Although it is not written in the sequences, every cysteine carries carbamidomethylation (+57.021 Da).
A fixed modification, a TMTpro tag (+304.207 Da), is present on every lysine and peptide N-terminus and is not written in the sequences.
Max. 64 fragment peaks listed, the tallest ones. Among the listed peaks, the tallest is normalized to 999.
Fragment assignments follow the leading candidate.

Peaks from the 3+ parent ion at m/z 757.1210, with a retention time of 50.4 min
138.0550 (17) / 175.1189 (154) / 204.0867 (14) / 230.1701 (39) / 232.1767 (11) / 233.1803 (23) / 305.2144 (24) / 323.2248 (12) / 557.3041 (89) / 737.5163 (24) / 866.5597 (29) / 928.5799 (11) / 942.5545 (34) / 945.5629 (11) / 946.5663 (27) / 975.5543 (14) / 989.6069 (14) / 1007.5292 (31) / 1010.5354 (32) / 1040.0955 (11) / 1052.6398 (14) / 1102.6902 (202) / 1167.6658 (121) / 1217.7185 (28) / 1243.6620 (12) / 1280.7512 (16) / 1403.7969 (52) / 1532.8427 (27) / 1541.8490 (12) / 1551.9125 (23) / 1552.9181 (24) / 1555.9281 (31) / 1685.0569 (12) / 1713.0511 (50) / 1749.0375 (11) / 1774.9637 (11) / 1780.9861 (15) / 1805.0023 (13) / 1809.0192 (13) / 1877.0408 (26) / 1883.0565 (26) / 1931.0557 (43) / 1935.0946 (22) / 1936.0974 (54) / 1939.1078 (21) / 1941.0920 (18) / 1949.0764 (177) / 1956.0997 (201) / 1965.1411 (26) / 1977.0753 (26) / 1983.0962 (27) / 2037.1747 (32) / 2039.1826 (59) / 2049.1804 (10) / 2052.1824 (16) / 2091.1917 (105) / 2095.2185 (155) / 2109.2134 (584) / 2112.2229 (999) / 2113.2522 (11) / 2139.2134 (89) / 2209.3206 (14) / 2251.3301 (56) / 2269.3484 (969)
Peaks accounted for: {"175.12": "y1 +R", "557.30": "y5", "989.61": "y6 +K", "1102.69": "y7 +L", "1217.72": "y8 +D", "1403.80": "y9 +W", "1532.84": "y10 +E", "737.52": "b1 +K", "866.56": "b2 +E", "1052.64": "b3 +W", "1167.67": "b4 +D", "1280.75": "b5 +L", "1713.05": "b6 +K", "1685.06": "a6", "2269.35": "precursor", "305.21": "tag ion"}
ID: KEWDLKPVADR (prob. 99%)
PTMs: only the fixed ones | Elemental formula: C85[13C]21H172N20[15N]6O27 | Monoisotopic mass: 2268.3412 Da | Precursor error: -0.0 ppm | Intensity explained: 36% | Cleavages seen: 7 of 10 | Observed mass: 2268.341 Da

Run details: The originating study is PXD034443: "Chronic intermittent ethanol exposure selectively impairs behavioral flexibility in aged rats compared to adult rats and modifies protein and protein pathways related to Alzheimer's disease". The sample was obtained from Rattus norvegicus. Sample conditions: material: hippocampus; time: aged (70 weeks old at start); tmt mix: ethanol gavage and water gavage rats; fraction: 10. The peptides come from proteins digested with trypsin. Spectrometer: Q Exactive HF.